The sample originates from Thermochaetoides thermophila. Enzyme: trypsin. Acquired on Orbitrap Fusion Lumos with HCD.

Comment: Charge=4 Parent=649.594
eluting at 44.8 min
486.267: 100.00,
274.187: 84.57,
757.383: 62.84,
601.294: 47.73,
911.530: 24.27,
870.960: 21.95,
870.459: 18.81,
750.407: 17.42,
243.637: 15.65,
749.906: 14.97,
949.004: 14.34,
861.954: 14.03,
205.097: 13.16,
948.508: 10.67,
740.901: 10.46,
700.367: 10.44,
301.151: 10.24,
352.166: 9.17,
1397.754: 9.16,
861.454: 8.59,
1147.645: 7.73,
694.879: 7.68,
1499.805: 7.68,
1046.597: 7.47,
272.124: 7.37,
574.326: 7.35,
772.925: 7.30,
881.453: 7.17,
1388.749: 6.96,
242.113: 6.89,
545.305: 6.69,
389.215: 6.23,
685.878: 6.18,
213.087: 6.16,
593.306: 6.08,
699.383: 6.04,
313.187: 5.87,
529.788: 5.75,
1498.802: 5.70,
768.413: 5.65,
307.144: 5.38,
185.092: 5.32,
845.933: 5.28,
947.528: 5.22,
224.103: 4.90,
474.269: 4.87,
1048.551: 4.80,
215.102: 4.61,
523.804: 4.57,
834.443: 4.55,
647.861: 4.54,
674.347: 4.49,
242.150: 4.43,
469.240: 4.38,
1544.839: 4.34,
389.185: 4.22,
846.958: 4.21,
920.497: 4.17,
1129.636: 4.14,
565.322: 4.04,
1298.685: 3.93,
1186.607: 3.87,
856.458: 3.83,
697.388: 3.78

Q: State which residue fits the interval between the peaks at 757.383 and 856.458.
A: The step is 99.075; valine (V) has residue mass 99.068 and matches it.

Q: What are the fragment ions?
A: 185.09 internal PS, 205.10 b2, 213.09 internal PD, 215.10 internal VD, 224.10 internal PSG-H2O, 242.11 internal PSG, 243.64 y4^2, 272.12 internal GVD, 274.19 y2, 301.15 y5^2, 313.19 internal GVGV, 352.17 b3, 389.22 y3, 469.24 y4-NH3, 486.27 y4, 593.31 b11^2, 601.29 y5, 699.38 b13^2, 700.37 y6, 740.90 b14-H2O^2, 749.91 b14^2, 750.41 b14^2+i, 757.38 y7, 856.46 y8, 861.45 b17-H2O^2, 861.95 b17-NH3^2, 870.46 b17^2, 870.96 b17^2+i, 948.51 b19^2, 949.00 b19^2+i, 1048.55 b10, 1298.69 b12, 1397.75 b13, 1498.80 b14, 1499.81 b14+i

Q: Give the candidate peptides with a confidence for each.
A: GFFPDSGKLVHLVTPSGVGVDPDVR (confident)

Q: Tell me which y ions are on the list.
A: y2, y3, y4, y5, y6, y7 and y8.

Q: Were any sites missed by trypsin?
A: 1 (after K8).

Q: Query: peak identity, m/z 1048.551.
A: It is b10 at m/z 1048.551: the first 10 residues (GFFPDSGKLV), charge 1+.